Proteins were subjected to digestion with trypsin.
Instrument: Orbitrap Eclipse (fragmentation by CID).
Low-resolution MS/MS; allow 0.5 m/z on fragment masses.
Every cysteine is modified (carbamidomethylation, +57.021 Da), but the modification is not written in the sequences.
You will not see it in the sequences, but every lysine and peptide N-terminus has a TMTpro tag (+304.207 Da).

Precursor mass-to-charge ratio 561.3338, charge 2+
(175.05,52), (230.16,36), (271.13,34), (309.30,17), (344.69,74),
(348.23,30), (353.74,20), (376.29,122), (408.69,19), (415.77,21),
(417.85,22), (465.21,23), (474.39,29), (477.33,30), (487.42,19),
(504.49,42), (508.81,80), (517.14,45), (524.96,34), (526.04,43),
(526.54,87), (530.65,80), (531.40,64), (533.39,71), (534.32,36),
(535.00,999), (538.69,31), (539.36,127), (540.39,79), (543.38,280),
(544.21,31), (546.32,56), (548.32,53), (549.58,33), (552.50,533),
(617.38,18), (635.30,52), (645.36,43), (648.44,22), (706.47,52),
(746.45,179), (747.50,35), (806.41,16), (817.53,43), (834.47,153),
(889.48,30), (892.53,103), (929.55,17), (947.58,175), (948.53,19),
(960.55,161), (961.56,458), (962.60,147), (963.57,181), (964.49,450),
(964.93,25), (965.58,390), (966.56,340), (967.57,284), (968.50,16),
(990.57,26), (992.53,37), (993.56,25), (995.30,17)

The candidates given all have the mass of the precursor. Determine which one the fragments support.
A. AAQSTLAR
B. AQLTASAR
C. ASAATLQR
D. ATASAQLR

Best fit: D

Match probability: 99%
Peak annotations:
m/z 175.05: y1+
m/z 271.13: y2-NH3+
m/z 348.23: a1+
m/z 376.29: b1+
m/z 477.33: b2+
m/z 548.32: b3+
m/z 552.50: p-H2O++
m/z 617.38: b4-H2O+
m/z 635.30: b4+
m/z 645.36: y6+
m/z 706.47: b5+
m/z 746.45: y7+
m/z 747.50: y7+ iso1
m/z 817.53: b6-NH3+
m/z 834.47: b6+
m/z 929.55: b7-H2O+
m/z 947.58: b7+
m/z 948.53: b7+ iso1